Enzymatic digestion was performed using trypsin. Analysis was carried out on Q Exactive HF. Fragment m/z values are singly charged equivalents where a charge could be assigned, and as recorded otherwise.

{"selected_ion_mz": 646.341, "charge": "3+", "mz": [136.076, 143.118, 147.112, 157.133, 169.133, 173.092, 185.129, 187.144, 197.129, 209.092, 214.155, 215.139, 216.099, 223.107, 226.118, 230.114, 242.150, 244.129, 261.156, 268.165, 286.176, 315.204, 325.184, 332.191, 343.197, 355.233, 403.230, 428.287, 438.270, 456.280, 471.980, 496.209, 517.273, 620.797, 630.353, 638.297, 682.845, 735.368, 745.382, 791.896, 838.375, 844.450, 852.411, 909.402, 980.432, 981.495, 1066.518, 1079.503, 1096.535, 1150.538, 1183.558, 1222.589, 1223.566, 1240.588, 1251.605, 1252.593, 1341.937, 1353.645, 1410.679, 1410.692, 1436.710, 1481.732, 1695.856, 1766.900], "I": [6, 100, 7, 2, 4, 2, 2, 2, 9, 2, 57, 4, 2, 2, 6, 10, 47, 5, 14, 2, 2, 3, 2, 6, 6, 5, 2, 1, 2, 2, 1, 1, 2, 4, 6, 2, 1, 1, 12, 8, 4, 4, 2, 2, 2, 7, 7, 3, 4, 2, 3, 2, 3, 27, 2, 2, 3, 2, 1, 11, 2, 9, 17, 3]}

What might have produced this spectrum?
(cam)-IAITAGIGSDHVDLNAANK
Reliability: fairly confident
Lower-ranked matches: none close

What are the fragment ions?
147.11 y1 +K; 261.16 y2 +N; 332.19 y3 +A; 403.23 y4 +A; 517.27 y5 +N; 630.35 y6 +L; 745.38 y7 +D; 844.45 y8 +V; 1096.54 y10 +DH; 1183.56 y11 +S; 1240.59 y12 +G; 620.80 y12 2+; 1410.69 y14 +GI; 1481.73 y15 +A; 791.90 y16 2+ +T; 1695.86 y17 +I; 1766.90 y18 +A; 242.15 b2 +(cam)-IA; 355.23 b3 +I; 456.28 b4 +T; 244.13 y2-NH3; 1079.50 y10-NH3; 1222.59 y12-H2O; 1223.57 y12-NH3; 438.27 b4-H2O; 143.12 a1; 214.16 a2; 428.29 a4; 157.13 internal AI-CO; 173.09 internal TA; 185.13 internal AI; 187.14 internal IT-CO; 197.13 internal IT-H2O; 215.14 internal IT; 230.11 internal TAG; 268.17 internal AIT-H2O; 286.18 internal AIT; 343.20 internal ITAG

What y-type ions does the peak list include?
y1, y2, y3, y4, y5, y6, y7, y8, y10, y11, y12, y14, y15, y16, y17 and y18.

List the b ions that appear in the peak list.
b2, b3 and b4.